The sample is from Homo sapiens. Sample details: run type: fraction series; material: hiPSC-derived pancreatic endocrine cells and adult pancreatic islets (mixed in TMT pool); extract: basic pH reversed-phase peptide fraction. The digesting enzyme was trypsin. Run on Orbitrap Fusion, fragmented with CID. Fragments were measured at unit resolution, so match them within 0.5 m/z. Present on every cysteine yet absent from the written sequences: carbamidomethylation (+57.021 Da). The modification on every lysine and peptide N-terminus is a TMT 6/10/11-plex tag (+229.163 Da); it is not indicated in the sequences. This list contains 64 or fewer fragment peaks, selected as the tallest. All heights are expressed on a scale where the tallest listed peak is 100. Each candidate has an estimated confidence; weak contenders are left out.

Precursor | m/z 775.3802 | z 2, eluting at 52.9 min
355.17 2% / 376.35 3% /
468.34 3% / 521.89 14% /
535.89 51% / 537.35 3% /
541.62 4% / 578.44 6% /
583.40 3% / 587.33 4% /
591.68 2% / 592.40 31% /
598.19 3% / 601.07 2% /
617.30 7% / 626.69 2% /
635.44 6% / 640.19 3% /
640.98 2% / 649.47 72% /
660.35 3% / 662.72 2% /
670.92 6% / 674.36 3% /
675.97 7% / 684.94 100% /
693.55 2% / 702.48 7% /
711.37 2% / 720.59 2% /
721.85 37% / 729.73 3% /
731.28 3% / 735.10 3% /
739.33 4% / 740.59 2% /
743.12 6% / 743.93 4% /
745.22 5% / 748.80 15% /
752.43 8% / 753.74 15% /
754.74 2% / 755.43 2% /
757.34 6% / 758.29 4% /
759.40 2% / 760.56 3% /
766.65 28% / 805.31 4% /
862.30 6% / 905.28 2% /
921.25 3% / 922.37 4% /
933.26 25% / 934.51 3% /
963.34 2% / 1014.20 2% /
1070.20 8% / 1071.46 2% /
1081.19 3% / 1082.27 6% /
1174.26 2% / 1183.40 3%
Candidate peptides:
* EVESMGAHLNAY: confident, 99%
Calculated monoisotopic mass: 1548.7445 Da | Precursor error: +0.8 ppm | Bonds covered: 9 of 11 | From protein: Cytochrome b-c1 complex subunit 1, mitochondrial (UQCRC1, P31930) | Measured neutral mass: 1548.746 Da | Order taken from the database: E1-E3
Identified fragments:
535.89	b8++
592.40	b9++
617.30	y5
649.47	b10++
674.36	b4
684.94	b11++
745.22	y7
805.31	b5
862.30	b6
933.26	b7
963.34	y9
1183.40	b9